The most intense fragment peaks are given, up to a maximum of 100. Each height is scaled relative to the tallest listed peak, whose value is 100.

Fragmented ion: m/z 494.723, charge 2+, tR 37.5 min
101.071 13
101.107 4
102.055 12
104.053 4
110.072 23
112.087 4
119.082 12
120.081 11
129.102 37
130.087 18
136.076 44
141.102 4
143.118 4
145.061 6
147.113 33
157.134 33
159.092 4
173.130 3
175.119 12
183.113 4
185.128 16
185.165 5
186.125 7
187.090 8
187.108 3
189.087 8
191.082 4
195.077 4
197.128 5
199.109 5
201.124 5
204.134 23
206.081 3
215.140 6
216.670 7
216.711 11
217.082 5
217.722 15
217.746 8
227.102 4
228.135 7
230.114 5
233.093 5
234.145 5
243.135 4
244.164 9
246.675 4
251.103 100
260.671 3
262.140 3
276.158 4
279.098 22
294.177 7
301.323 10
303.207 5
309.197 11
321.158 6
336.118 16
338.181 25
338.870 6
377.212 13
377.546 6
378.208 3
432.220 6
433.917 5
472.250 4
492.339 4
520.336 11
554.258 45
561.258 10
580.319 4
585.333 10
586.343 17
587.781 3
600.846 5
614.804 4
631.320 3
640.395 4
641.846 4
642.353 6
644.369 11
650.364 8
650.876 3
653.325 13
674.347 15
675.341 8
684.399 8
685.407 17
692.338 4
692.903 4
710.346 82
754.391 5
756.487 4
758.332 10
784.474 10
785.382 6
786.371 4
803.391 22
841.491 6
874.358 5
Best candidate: DYGVSEYR
Certainty: 0.98
Modified residues: none
Molecular formula: C43H61N11O16
Monoisotopic mass: 987.4298 Da
Backbone bonds with an ion: 5 of 7
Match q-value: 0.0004
Species: Mus musculus
Neutral mass: 987.431 Da
Stretches of unproven order: D1-Y2, S5-E6
Ion assignments: 175.119 y_1, 338.181 y_2, 554.258 y_4, 653.325 y_5, 710.346 y_6, 279.098 b_2, 336.118 b_3, 321.158 y_2-NH3, 692.338 y_6-H2O, 251.103 a_2, 102.055 Imm-E, 112.087 Imm-R-NH3, 136.076 Imm-Y

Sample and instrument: The sample was taken from Mus musculus. The peptides result from digestion with trypsin. Instrument = Q Exactive HF; fragmentation = HCD.